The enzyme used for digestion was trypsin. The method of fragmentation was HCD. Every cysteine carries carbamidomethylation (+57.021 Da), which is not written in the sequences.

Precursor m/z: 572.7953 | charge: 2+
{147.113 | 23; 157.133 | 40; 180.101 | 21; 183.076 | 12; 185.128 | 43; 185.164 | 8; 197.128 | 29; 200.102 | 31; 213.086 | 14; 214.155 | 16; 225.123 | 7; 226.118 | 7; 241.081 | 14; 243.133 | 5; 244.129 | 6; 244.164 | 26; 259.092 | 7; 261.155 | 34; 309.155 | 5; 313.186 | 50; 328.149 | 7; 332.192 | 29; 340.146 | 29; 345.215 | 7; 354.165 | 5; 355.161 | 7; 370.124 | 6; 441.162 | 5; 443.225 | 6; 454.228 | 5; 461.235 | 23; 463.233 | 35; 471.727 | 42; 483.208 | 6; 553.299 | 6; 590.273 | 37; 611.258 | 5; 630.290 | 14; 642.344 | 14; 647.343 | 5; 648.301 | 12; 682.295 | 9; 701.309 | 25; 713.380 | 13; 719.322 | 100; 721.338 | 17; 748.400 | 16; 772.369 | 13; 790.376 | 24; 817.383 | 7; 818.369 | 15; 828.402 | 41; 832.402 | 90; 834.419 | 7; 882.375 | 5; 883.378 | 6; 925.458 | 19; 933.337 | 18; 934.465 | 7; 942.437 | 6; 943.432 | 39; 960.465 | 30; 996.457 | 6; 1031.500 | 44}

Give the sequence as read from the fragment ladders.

Neutral mass 1143.576 Da (precursor m/z 572.7953, 2+).

y series, C-terminal residue first, counted from water plus a proton (19.018):
y1 147.113: +128.095 = K
y2 261.155: +114.042 = N
y3 332.192: +71.037 = A
y4 461.235: +129.043 = E
y5 590.273: +129.038 = E
y6 719.322: +129.049 = E
y7 832.402: +113.080 = L/I
y8 960.465: +128.063 = Q
y9 1031.500: +71.035 = A
Step from the last y ion to MH+: 113.08 = L/I

b-ion ladder, read starting at the N-terminus, from a single proton (1.007):
b2 185.128: +184.121 = a gap (could be A + L/I, in either order)
b3 313.186: +128.058 = Q

Matched to IAQIEEEANK, 1143.577 Da calc. These steps cannot tell L from I.

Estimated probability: 0.99
Fragment annotation: 147.113 is y1, 261.155 is y2, 332.192 is y3, 461.235 is y4, 590.273 is y5, 719.322 is y6, 832.402 is y7, 960.465 is y8, 1031.500 is y9, 185.128 is b2, 313.186 is b3, 244.129 is y2-NH3, 443.225 is y4-H2O, 701.309 is y6-H2O, 943.432 is y8-NH3, 471.727 is y8-H2O(2+), 157.133 is a2, 200.102 is internal AQ, 225.123 is internal IE-H2O, 241.081 is internal EE-H2O, 243.133 is internal IE, 259.092 is internal EE